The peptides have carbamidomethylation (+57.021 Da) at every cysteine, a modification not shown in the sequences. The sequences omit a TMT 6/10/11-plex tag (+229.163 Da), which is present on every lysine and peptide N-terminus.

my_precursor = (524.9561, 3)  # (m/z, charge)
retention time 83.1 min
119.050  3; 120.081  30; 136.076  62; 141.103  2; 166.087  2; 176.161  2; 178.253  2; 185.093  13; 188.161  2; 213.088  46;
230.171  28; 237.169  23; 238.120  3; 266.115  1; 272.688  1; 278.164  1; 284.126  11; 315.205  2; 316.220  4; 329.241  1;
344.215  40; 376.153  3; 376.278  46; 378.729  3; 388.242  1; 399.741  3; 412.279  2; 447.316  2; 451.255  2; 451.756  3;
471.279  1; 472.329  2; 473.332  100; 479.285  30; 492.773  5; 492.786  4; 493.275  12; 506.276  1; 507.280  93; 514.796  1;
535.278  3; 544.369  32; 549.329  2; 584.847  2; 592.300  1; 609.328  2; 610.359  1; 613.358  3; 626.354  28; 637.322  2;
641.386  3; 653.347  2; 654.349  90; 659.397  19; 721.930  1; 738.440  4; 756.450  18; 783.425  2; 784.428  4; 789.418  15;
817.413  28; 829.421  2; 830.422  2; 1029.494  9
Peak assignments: y1 at 376.28 | y2 at 473.33 | y2++ at 237.17 | y3 at 544.37 | y3++ at 272.69 | y4 at 659.40 | y5 at 756.45 | y5++ at 378.73 | b1 at 344.22 | b2 at 507.28 | b3 at 654.35 | b4 at 817.41 | b6 at 1029.49 | y4-H2O at 641.39 | y5-H2O at 738.44 | y6-H2O++ at 451.26 | b3-NH3 at 637.32 | a1 at 316.22 | a2 at 479.29 | a3 at 626.35 | a4 at 789.42 | int(PD-CO) at 185.09 | int(PD) at 213.09 | int(PDA) at 284.13 | int(YPD) at 376.15 | Imm-F at 120.08 | Imm-Y at 136.08 | whole tag at 230.17 | y6-H2O++ 13C at 451.76
Peptide: NYFYPDAPK (confidence 0.99)
Calculated monoisotopic mass: 1571.8390 Da; Intensity explained: 90%; Bonds covered: 8 of 8; Observed mass: 1571.846 Da; Stretches of unproven order: none

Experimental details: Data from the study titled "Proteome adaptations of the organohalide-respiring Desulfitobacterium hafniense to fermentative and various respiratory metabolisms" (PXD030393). This sample is of Desulfitobacterium hafniense DCB-2 origin. Experimental condition: strain: DCB-2; material: cells; extract: OFF-Gel peptide fraction; fraction: 06. Protease for the digest: trypsin. Note that the data were acquired on Orbitrap Fusion Lumos with HCD fragmentation.